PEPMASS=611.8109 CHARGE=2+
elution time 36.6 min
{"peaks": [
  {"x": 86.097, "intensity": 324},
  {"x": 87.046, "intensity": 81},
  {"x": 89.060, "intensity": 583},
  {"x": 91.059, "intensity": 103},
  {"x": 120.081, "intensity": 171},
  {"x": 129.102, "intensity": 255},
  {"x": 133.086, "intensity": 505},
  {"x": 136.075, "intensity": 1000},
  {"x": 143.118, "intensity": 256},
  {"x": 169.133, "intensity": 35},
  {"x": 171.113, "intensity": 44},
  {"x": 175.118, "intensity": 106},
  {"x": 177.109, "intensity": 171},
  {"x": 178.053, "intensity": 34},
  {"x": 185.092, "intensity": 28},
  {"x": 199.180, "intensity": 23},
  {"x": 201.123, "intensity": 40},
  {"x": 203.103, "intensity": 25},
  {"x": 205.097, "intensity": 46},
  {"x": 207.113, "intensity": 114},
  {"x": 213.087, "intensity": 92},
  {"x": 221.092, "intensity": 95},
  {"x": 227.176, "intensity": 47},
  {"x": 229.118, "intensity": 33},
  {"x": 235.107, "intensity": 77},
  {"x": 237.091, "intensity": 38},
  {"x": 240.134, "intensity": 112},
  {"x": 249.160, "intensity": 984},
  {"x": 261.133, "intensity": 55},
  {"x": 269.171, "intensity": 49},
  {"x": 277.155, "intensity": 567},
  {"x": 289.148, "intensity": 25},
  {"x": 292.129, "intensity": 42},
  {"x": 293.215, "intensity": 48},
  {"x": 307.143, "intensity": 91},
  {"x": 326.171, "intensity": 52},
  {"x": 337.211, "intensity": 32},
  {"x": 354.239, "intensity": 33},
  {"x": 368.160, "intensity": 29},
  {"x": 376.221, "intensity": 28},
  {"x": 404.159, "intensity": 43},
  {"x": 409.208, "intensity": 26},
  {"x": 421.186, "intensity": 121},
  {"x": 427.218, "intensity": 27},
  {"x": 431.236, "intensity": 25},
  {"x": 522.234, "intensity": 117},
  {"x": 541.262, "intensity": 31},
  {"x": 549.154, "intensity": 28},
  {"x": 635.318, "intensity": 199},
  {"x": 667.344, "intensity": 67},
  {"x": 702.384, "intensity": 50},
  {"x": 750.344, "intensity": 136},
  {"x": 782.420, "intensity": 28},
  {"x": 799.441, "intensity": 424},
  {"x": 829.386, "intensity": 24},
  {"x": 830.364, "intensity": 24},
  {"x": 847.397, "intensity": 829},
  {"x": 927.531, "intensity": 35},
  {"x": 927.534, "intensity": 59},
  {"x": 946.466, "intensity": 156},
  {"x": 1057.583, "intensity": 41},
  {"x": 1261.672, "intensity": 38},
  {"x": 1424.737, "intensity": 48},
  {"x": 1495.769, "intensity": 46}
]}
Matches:
* YIVPDLTNC(cam)K - 99%
PTMs: carbamidomethylation on C9 | Chemical formula: C54H87N13O17S | Monoisotopic mass: 1221.6064 Da | Explained intensity: 57% | Bond coverage: 7 of 9 | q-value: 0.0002 | Protein: Mitochondrial ribosomal protein L41 (LOC112276438, A9TMT4) | Neutral mass: 1221.607 Da
Matched peaks: 136.075 [imm Y]; 249.160 [a2]; 847.397 [y7]; 277.155 [b2]; 86.097 [imm L/I]; 129.102 [y1-H2O]; 635.318 [y5]; 946.466 [y8]; 750.344 [y6]; 421.186 [y3]; 522.234 [y4]; 213.087 [internal-PD]; 307.143 [y2]; 326.171 [internal-PDL]; 404.159 [y3-NH3]; 201.123 [internal-DL-CO]; 229.118 [internal-DL]; 541.262 [internal-PDLTN]; 185.092 [internal-PD-CO]; 376.221 [b3]; 427.218 [internal-PDLT]; 829.386 [y7-H2O]; 830.364 [y7-NH3]

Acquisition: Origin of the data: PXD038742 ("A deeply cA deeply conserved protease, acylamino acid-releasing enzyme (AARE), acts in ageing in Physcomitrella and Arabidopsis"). Sample conditions: organism: Physcomitrella patens. Cleavage enzyme: trypsin. Spectra from Q Exactive.